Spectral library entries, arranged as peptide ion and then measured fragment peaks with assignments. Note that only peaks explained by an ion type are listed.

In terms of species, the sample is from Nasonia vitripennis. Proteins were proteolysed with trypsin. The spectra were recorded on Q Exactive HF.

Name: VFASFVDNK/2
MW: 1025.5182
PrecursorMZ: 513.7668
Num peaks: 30
72.081 58 Imm-V
84.081 9 Imm-K-NH3
120.081 88 Imm-F
129.102 20 y1-H2O
130.086 4 y1-NH3
147.113 9 y1
191.117 7 internal FA-CO
207.112 2 internal SF-CO
219.111 6 internal FA
219.149 100 a2
235.107 5 internal SF
244.129 2 y2-NH3
247.144 43 b2
261.155 24 y2
288.134 10 internal FAS-H2O
306.145 8 internal FAS
318.182 6 b3
359.157 4 y3-NH3
376.182 19 y3
377.221 1 a4
405.212 4 b4
458.228 2 y4-NH3
475.251 9 y4
622.321 8 y5
709.351 22 y6
762.375 2 y7-H2O
763.363 4 y7-NH3
766.370 4 b7
780.386 49 y7
927.453 11 y8
Estimated confidence: 99%

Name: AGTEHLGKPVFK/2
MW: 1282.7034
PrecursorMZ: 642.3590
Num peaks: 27
110.071 69 Imm-H
120.081 12 Imm-F
129.102 100 y1-H2O
130.087 24 y1-NH3
147.113 55 y1
169.133 11 internal PV-CO
197.128 10 internal PV
230.114 8 b3
251.151 9 internal HL
276.170 10 y2-H2O
294.181 55 y2
463.286 31 y8++
468.219 14 a5
490.303 51 y4
496.213 36 b5
569.312 9 b11++
569.812 9 y10-NH3++
581.303 19 a6
609.296 39 b6
633.356 32 precursor-H2O++
666.321 11 b7
675.420 45 y6
788.506 30 y7
794.414 20 b8
925.558 17 y8
990.539 22 b10
1137.615 14 b11
Estimated confidence: 99%

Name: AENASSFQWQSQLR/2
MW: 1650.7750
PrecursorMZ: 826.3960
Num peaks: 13
120.081 40 Imm-F
158.093 16 y1-NH3
175.119 53 y1
201.086 48 b2
288.204 34 y2
315.129 32 b3
386.166 17 b4
503.291 51 y4
631.351 37 y5
817.423 100 y6
1092.543 53 y8
1179.574 61 y9
1266.621 60 y10
Estimated confidence: 99%

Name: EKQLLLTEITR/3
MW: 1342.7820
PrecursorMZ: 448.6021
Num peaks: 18
101.071 15 Imm-Q
102.055 19 a1
158.092 10 y1-NH3
175.119 62 y1
240.134 20 b2-H2O
258.143 17 b2
259.141 9 y2-NH3
276.167 24 y2
389.250 52 y3
481.278 26 b4-H2O
499.287 19 b4
500.282 12 y4-H2O
518.293 56 y4
594.359 23 b5-H2O
612.375 19 b5
619.340 100 y5
714.421 13 y6-H2O
732.426 36 y6
Estimated confidence: 90%
Close rivals: EKLQLLTEITR - 10%

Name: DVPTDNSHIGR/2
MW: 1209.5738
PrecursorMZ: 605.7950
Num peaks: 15
86.097 9 Imm-L/I
110.071 9 Imm-H
175.119 13 y1
187.108 37 a2
199.107 9 internal PT
215.103 5 b2
232.140 14 y2
314.133 3 internal PTD
450.219 6 y8++
498.746 100 y9++
569.311 3 y5
683.355 9 y6
798.374 11 y7
899.436 14 y8
996.487 29 y9
Estimated confidence: 99%